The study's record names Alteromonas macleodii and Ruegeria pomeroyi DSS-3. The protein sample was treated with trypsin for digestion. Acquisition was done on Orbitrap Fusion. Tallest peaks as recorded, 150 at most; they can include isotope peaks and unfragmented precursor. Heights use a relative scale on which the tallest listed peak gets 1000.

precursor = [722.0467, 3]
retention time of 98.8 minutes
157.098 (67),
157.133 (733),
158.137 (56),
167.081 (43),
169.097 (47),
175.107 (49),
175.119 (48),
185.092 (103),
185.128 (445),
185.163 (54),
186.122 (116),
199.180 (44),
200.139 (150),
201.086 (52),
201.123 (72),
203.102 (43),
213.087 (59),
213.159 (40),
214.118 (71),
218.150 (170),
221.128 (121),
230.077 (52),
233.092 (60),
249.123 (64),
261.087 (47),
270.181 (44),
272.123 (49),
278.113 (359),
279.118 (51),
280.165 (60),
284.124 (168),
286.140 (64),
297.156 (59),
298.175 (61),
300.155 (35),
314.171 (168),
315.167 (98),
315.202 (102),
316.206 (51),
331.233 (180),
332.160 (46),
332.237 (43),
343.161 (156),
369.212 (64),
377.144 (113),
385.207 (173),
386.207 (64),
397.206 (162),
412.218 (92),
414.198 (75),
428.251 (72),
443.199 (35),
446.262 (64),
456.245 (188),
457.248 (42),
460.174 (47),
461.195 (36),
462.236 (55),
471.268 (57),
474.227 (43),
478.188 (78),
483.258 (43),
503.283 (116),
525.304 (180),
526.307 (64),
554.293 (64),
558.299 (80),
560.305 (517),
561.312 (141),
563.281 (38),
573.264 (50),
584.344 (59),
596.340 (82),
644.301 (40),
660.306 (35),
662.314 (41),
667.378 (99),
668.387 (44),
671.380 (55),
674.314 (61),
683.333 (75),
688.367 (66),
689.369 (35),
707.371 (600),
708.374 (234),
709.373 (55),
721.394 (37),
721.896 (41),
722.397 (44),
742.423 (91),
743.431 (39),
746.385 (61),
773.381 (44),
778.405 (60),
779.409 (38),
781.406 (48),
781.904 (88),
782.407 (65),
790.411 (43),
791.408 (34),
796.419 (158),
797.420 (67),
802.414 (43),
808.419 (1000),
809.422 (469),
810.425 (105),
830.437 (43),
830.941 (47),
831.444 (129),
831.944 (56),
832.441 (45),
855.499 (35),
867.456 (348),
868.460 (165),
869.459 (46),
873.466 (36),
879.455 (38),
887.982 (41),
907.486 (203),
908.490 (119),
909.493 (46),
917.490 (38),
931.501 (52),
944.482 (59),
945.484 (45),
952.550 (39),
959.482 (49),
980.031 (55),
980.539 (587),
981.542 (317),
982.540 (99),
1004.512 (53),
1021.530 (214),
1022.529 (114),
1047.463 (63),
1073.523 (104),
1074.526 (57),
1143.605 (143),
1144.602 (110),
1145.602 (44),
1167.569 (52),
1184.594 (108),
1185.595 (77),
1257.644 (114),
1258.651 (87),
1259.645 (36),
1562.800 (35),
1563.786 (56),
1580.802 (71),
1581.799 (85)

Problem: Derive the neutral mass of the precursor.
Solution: 2163.118 Da = 3 × (m/z − 1.00728).

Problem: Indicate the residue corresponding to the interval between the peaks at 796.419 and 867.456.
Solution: The observed gap, 71.037, agrees with the residue mass of alanine (A), 71.037.

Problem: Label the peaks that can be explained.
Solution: 808.419 is y8, 157.133 is a2, 707.371 is y7, 980.539 is b10, 560.305 is y6, 809.422 is y8 isotope, 185.128 is b2, 278.113 is int(YN), 867.456 is b9, 981.542 is b10 isotope, 708.374 is y7 isotope, 1021.530 is y10, 907.486 is y9, 456.245 is b5, 331.233 is y3, 385.207 is b4, 218.150 is y2, 284.124 is int(PDA), 314.171 is b3, 868.460 is b9 isotope, 397.206 is int(PDAI), 796.419 is b8, 343.161 is int(GGDL), 200.139 is y2-H2O, 1143.605 is b11, 561.312 is y6 isotope, 221.128 is int(TF-CO), 908.490 is y9 isotope, 186.122 is int(NV-CO), 503.283 is y5, 1257.644 is b12, 1022.529 is y10 isotope, 377.144 is int(FGGD), 1144.602 is b11 isotope, 1184.594 is y11, 810.425 is y8 2nd isotope, 185.092 is int(PD-CO), 982.540 is b10 2nd isotope, 315.167 is int(NVT), 412.218 is int(AKPD), 1258.651 is b12 isotope, 1581.799 is y15 isotope, 1185.595 is y11 isotope, 201.123 is y2-NH3, 428.251 is y4-H2O, 214.118 is int(NV), 1580.802 is y15, 797.420 is b8 isotope, 249.123 is int(TF), 286.140 is int(GDL), 446.262 is y4, 386.207 is b4 isotope, 674.314 is int(PDAIYN), 778.405 is b8-H2O, 213.087 is int(PD), 297.156 is int(NVT-H2O), 584.344 is b6, 158.137 is a2 isotope, 462.236 is int(AIYN), 709.373 is y7 2nd isotope, 1004.512 is y10-NH3, 201.086 is int(EA), 230.077 is int(GGD), 1167.569 is y11-NH3, 279.118 is int(YN) isotope, 272.123 is int(EAA), 909.493 is y9 2nd isotope, 869.459 is b9 2nd isotope, 1145.602 is b11 2nd isotope, 790.411 is y8-H2O, 332.237 is y3 isotope, 457.248 is b5 isotope, 952.550 is a10, 779.409 is b8-H2O isotope, 1259.645 is b12 2nd isotope, 300.155 is int(DAI), 791.408 is y8-H2O isotope

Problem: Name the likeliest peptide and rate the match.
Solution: AIEAAKPDAIYNVTFGGDLAK, 99%

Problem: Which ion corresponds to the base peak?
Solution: The identity of the m/z 808.419 peak is y8: the last 8 residues (TFGGDLAK), charge 1+.

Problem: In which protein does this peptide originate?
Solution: Branched-chain amino acid ABC transporter, periplasmic substrate-binding protein (SPO0825, Q5LV77, Ruegeria pomeroyi), residues 250 to 270.

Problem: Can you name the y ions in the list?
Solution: y2, y3, y4, y5, y6, y7, y8, y9, y10, y11 and y15.